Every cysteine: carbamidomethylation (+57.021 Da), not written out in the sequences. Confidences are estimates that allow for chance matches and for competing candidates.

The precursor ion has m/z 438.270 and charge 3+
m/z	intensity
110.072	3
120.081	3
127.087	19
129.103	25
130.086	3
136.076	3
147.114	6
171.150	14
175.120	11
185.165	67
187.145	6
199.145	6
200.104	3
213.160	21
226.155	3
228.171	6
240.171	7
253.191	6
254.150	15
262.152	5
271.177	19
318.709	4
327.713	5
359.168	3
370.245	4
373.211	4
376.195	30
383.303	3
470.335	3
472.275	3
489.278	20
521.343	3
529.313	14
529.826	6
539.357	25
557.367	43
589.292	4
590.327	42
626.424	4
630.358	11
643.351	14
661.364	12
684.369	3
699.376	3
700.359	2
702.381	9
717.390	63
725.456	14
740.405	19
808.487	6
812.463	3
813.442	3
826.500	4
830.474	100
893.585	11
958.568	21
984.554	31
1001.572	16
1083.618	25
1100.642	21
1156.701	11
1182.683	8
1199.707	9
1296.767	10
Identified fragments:
mz,ion
147.114,y1 +K
373.211,y3 +PE
529.313,y4 +R
630.358,y5 +T
717.390,y6 +S
830.474,y7 +L
1001.572,y8 +K[Carbamyl]
1100.642,y9 +V
1199.707,y10 +V
213.160,b2 +IV
129.103,y1-H2O
130.086,y1-NH3
699.376,y6-H2O
700.359,y6-NH3
812.463,y7-H2O
813.442,y7-NH3
984.554,y8-NH3
1083.618,y9-NH3
1182.683,y10-NH3
185.165,a2
171.150,internal VV-CO
199.145,internal VV
271.177,internal VK[Carbamyl]
370.245,internal VVK[Carbamyl]
Possible sequences:
1) IVVK[Carbamyl]LSTRPEK (prob. 0.90)
PTMs: carbamylation on K4 | Elemental formula: C58H105N17O17 | Calculated mass: 1311.7874 Da | Intensity explained: 53% | Bond coverage: 9 of 10 | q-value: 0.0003 | Precursor neutral mass: 1311.788 Da | Stretches of unproven order: P9-E10

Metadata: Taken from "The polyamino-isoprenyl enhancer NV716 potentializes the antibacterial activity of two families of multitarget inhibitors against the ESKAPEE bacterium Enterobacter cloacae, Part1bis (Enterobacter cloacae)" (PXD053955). Organism of origin: Enterobacter cloacae. Sample conditions: strain: ATCC 23355; material: cell lysate; extract: streptavidin enrichment of click-labelled proteins. Enzyme: trypsin. The instrument used was Q Exactive Plus. Fragment peaks have been charge-reduced to 1+ wherever their charge could be determined.